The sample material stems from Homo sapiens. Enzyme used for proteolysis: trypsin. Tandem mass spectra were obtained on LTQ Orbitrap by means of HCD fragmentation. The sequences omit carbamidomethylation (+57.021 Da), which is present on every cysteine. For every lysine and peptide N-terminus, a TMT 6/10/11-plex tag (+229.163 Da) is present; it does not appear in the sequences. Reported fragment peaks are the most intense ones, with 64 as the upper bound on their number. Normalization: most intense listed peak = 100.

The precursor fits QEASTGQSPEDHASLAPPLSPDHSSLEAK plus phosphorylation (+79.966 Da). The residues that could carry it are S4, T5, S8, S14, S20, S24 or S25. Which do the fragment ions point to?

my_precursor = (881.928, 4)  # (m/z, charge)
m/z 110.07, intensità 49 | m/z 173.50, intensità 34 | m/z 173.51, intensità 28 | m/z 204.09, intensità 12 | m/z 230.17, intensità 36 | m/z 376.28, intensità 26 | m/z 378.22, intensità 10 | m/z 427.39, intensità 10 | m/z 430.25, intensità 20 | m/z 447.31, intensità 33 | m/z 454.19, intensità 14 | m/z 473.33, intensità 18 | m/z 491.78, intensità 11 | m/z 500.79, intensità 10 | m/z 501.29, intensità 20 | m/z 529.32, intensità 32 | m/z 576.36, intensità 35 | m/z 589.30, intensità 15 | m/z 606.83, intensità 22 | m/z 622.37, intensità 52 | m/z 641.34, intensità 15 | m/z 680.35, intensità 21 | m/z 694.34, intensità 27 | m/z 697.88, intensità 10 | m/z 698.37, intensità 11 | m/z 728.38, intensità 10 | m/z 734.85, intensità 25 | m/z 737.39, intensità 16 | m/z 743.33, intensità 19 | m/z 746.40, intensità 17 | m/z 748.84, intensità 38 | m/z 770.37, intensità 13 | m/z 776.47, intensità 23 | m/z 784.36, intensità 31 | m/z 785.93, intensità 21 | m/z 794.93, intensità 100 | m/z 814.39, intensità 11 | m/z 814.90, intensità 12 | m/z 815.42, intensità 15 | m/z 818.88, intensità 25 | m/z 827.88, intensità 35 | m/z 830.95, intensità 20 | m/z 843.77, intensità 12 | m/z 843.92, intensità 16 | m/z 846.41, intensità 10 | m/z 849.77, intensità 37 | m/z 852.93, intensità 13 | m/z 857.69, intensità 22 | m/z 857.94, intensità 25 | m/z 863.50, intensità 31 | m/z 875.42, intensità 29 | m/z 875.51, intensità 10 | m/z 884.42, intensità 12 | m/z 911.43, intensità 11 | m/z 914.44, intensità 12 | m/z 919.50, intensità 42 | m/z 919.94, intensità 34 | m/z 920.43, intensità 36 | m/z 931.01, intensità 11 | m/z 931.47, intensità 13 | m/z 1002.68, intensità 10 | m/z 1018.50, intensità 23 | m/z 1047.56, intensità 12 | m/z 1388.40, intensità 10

With the modification at S20, the peptide reads QEASTGQSPEDHASLAPPLS(ph)PDHSSLEAK. A fit to y_7++ at 500.79, y_9++ at 606.83 and y_6 at 863.50 is obtained with S20 and not with S24. y_9++ at 606.83, y_5 at 776.47 and y_6 at 863.50 can be matched with the modification on S20, but not with it on S25. A fit to b_14++ at 827.88, y_13++ at 843.92 and b_16++ at 919.94 is obtained with S20 and not with S14.

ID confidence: confident
Fragment matches:
| m/z | ion |
|---|---|
| 794.93 | y_13-H3PO4++ |
| 110.07 | imm H |
| 748.84 | b_12++ |
| 920.43 | b_16++ iso1 |
| 230.17 | whole tag |
| 576.36 | y_3 |
| 827.88 | b_14++ |
| 919.94 | b_16++ |
| 447.31 | y_2 |
| 863.50 | y_6 |
| 784.36 | b_13++ |
| 875.42 | b_15-H2O++ |
| 376.28 | y_1 |
| 818.88 | b_14-H2O++ |
| 1018.50 | b_8 |
| 776.47 | y_5 |
| 606.83 | y_9++ |
| 746.40 | b_5 |
| 843.92 | y_13++ |
| 641.34 | y_10-H3PO4++ |
| 931.47 | b_7 |
| 884.42 | b_15++ |
| 914.44 | b_7-NH3 |
| 491.78 | y_7-H2O++ |
| 911.43 | b_16-NH3++ |
| 698.37 | y_11-H3PO4++ iso1 |
| 500.79 | y_7++ |
| 728.38 | b_5-H2O |
| 697.88 | y_11-H3PO4++ |